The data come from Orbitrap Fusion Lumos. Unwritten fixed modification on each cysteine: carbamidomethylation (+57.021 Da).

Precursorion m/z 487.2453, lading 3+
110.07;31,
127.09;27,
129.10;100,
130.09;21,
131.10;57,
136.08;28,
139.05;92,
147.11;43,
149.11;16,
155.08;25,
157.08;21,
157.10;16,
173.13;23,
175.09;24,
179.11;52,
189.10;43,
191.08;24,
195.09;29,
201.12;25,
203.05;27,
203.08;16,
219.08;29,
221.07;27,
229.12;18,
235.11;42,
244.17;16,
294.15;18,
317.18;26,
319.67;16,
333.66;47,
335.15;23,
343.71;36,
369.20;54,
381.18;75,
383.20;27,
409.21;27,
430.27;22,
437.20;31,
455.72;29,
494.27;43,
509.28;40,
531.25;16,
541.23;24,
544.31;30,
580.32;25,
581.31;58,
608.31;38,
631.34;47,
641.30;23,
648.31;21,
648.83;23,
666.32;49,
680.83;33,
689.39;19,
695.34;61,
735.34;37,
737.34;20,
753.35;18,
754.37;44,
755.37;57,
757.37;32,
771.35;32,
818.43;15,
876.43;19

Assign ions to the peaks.
147.11 [y1+ +K], 381.18 [y3+ +SM[Oxidation]], 494.27 [y4+ +L], 608.31 [y5+ +N], 695.34 [y6+ +S], 680.83 [y12++], 157.10 [b2+ +VG], 666.32 [b6+], 333.66 [b6++], 383.20 [b7++ +V], 130.09 [y1-NH3+], 317.18 [y3-CH4SO+], 430.27 [y4-CH4SO+], 544.31 [y5-CH4SO+], 631.34 [y6-CH4SO+], 648.83 [y12-CH4SO++], 648.31 [b6-H2O+], 129.10 [a2+], 110.07 [H immonium]

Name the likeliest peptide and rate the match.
{"VGHKEDVSNLSM[Oxidation]K": 0.99}

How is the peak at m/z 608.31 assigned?
The ion at m/z 608.31 is y5+, corresponding to the last 5 residues (NLSMK), charge 1+.

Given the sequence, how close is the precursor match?
The deviation from the calculated m/z of 487.2452 is +0.3 ppm.

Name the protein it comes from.
Nuclear pore complex protein NUP1 (NUP1, Q9CAF4), residues 113 to 125.